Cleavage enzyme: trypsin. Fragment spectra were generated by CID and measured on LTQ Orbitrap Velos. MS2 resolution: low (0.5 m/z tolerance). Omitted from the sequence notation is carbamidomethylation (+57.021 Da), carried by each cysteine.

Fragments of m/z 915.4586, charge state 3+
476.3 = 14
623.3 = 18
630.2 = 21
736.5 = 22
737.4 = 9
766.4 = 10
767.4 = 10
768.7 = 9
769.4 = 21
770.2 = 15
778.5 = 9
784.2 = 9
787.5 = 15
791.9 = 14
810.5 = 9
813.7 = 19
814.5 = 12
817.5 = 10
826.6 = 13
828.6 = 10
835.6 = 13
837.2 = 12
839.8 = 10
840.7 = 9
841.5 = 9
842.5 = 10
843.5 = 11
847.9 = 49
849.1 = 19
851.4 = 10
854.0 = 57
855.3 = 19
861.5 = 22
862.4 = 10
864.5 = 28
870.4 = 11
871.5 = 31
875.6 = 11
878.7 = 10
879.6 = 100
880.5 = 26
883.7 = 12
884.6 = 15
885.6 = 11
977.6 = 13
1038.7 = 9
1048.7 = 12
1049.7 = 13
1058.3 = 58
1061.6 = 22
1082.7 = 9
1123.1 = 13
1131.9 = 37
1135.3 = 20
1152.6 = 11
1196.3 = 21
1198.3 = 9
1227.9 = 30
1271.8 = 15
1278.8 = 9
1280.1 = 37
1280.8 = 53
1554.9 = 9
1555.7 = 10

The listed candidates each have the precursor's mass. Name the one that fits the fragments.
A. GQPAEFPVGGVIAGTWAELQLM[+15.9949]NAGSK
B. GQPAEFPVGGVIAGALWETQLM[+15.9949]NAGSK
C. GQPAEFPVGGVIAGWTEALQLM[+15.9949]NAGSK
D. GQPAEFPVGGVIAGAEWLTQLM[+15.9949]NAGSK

Pick C, GQPAEFPVGGVIAGWTEALQLM[+15.9949]NAGSK.

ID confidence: 0.99
Assignments: 476.3 is y5, 623.3 is y6, 736.5 is y7, 864.5 is y8, 977.6 is y9, 1048.7 is y10, 1278.8 is y12, 1058.3 is y21(2+), 1131.9 is y22(2+), 1196.3 is y23(2+), 1280.1 is y25(2+), 1152.6 is b12, 1280.8 is b14, 884.6 is b18(2+), 1061.6 is b21(2+), 1135.3 is b22(2+), 1227.9 is b24(2+), 875.6 is b18-H2O(2+), 737.4 is y7 13C